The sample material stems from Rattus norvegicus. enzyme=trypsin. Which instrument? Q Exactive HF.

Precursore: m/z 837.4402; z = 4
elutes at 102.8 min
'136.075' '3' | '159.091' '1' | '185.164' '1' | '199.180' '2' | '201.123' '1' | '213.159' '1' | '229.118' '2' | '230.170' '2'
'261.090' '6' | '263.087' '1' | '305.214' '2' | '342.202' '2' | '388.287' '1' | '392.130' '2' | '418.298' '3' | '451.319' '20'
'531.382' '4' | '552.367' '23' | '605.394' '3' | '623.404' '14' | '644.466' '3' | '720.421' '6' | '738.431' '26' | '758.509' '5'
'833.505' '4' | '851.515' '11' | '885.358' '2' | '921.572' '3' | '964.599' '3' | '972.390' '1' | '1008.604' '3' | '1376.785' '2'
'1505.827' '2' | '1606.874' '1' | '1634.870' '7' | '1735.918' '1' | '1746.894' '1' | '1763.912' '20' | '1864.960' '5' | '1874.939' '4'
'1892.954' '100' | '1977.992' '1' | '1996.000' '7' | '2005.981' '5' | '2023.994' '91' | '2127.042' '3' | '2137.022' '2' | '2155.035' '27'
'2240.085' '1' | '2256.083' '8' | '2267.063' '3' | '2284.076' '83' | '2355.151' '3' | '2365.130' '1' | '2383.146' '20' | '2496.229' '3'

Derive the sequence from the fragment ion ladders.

Precursor m/z = 837.4402, charge = 4+, neutral mass = 3345.732 Da.

Series: y; read from: C-terminus; start: water plus a proton (19.018):
y1 451.319: +432.301 = K(+304.21)
y2 552.367: +101.048 = T
y3 623.404: +71.037 = A
y4 738.431: +115.027 = D
y5 851.515: +113.084 = L/I
y6 964.599: +113.084 = L/I
End of the y ladder to MH+: 2382.14 = an unassigned stretch

Beginning at a proton (1.007), read the b ions from the N-terminus:
b1 418.298: +417.291 = L/I with the terminal +304.21
b2 531.382: +113.084 = L/I
b3 644.466: +113.084 = L/I
b4 758.509: +114.043 = N
b5 921.572: +163.063 = Y
b6 1008.604: +87.032 = S
b(n) 1376.785: +368.181 = an unassigned stretch
b(n) 1505.827: +129.042 = E
b(n) 1634.870: +129.043 = E
b(n) 1763.912: +129.042 = E
b(n) 1892.954: +129.042 = E
b(n) 2023.994: +131.040 = M
b(n) 2155.035: +131.041 = M
b(n) 2284.076: +129.041 = E
b(n) 2383.146: +99.070 = V
b(n) 2496.229: +113.083 = L/I

These steps get as far as (tmtpro)-LLLNYS[368.181 Da]EEEEMMEVLLDATK(tmtpro), leaving the gaps open. Leu and Ile weigh the same, so both are written L.

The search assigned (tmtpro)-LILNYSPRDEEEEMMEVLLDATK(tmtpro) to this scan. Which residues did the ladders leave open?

368.181: PRD, 368.181 by calculation
Total: 3345.733 Da calculated, 3345.732 Da from the precursor.

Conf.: 0.99
Fragment matches: Imm-Y at 136.075 | int VL-CO at 185.164 | int EV-CO at 201.123 | int VL at 213.159 | int EV at 229.118 | int EM at 261.090 | int MM at 263.087 | whole tag at 305.214 | int EVL at 342.202 | int EMM at 392.130 | b1 at 418.298 | y1 at 451.319 | b2 at 531.382 | y2 at 552.367 | y3-H2O at 605.394 | y3 at 623.404 | b3 at 644.466 | y4-H2O at 720.421 | y4 at 738.431 | b4 at 758.509 | y5-H2O at 833.505 | y5 at 851.515 | b5 at 921.572 | y6 at 964.599 | b6 at 1008.604 | b9 at 1376.785 | b10 at 1505.827 | a11 at 1606.874 | b11 at 1634.870 | a12 at 1735.918 | b12-NH3 at 1746.894 | b12 at 1763.912 | a13 at 1864.960 | b13-H2O at 1874.939 | b13 at 1892.954 | a14 at 1996.000 | b14-H2O at 2005.981 | b14 at 2023.994 | a15 at 2127.042 | b15-H2O at 2137.022 | b15 at 2155.035 | a16 at 2256.083 | b16-NH3 at 2267.063 | b16 at 2284.076 | a17 at 2355.151 | b17-H2O at 2365.130 | b17 at 2383.146 | b18 at 2496.229